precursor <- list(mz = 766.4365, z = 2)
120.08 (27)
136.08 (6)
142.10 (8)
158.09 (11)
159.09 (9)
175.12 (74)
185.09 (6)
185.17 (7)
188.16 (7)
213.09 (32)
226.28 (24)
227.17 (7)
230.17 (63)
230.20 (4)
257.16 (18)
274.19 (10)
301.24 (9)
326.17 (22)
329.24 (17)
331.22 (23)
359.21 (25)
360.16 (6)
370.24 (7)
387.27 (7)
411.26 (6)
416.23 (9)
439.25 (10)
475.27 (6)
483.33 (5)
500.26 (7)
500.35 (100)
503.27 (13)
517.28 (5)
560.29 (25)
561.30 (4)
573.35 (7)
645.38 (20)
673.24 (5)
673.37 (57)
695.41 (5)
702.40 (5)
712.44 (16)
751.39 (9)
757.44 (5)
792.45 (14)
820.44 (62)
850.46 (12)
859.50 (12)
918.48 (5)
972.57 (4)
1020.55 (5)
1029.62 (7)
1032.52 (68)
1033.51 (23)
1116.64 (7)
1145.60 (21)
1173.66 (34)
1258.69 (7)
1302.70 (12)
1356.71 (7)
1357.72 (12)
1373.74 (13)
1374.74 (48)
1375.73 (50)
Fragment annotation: y4 500.35, y1 175.12, b8 1032.52, intact tag 230.17, b6 820.44, b5 673.37, y11 1173.66, internal PD 213.09, imm. F 120.08, b1 359.21, b4 560.29, a1 331.22, internal PDL 326.17, b9 1145.60, a5 645.38, y2-NH3 257.16, y6 712.44, a6 792.45, b3 503.27, y7 859.50, y1-NH3 158.09, internal PDLL 439.25, y2 274.19, b2 416.23, b10 1258.69, y10 1116.64, y3 387.27, internal LL 227.17, y3-NH3 370.24, internal FPD 360.16, internal PD-CO 185.09, a3 475.27, y4-NH3 483.33, y6-NH3 695.41
Potential peptides: {"[TMT6plex]-EGSGLFPDLLVR": 0.99}
Elemental formula: C67[13C]4H115N16[15N]O20; Precursor mass error: -1.6 ppm; Bonds covered: 10 of 11; Neutral mass: 1530.858 Da

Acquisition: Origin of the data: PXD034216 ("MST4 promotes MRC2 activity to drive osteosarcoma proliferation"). The sample originates from Homo sapiens. The enzyme used for digestion was trypsin. Mass spectrometer: Orbitrap Fusion. Fragmentation method: HCD.